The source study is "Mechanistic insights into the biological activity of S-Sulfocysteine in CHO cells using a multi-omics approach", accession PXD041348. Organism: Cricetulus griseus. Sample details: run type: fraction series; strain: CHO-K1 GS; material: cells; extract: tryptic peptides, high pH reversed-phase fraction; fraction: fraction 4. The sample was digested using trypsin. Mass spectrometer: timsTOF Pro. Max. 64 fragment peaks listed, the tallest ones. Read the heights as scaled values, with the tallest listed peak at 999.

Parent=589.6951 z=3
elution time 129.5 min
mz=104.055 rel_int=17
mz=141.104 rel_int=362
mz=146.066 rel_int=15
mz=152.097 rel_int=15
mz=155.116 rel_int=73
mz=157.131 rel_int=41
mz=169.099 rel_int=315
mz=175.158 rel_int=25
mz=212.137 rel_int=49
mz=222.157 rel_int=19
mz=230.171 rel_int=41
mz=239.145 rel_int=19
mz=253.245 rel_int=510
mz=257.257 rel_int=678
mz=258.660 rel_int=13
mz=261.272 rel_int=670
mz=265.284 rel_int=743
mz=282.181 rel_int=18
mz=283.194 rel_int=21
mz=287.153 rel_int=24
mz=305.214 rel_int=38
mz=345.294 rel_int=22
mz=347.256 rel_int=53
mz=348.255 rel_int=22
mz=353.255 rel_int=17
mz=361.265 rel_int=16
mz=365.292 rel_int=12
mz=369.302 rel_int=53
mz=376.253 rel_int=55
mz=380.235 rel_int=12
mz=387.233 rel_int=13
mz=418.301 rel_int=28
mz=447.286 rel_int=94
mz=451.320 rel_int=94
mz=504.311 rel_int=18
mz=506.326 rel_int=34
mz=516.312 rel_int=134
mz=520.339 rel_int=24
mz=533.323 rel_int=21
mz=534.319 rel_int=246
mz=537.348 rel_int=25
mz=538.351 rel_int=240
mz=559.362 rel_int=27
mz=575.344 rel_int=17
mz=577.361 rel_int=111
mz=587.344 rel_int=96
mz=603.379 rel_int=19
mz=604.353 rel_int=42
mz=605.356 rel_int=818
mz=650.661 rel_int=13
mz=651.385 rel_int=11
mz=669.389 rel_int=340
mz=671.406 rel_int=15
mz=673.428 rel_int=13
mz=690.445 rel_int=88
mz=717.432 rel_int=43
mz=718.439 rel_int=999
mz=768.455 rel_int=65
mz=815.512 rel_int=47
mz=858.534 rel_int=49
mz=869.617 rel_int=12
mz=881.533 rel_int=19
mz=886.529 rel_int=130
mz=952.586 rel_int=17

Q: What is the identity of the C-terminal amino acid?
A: Lysine [K].

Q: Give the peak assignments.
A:
y1 +K[+304.2071] 451.32
y2 +S 538.35
y3 +M 669.39
y4 +V 768.46
y5 +L 881.53
y6 +A 952.59
b1 +[+304.2071]-A 376.25
b2 +A 447.29
b3 +S 534.32
b4 +A 605.36
b5 +L 718.44
b7 +PA 886.53
y2-H2O 520.34
y3-H2O 651.39
b3-H2O 516.31
b4-H2O 587.34
a1 348.26
a3 506.33
a4 577.36
a5 690.45
a7 858.53
internal-ALP 282.18
imm M 104.06
intact tag 305.21

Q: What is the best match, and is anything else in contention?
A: [+304.2071]-AASALPALVMSK[+304.2071], confident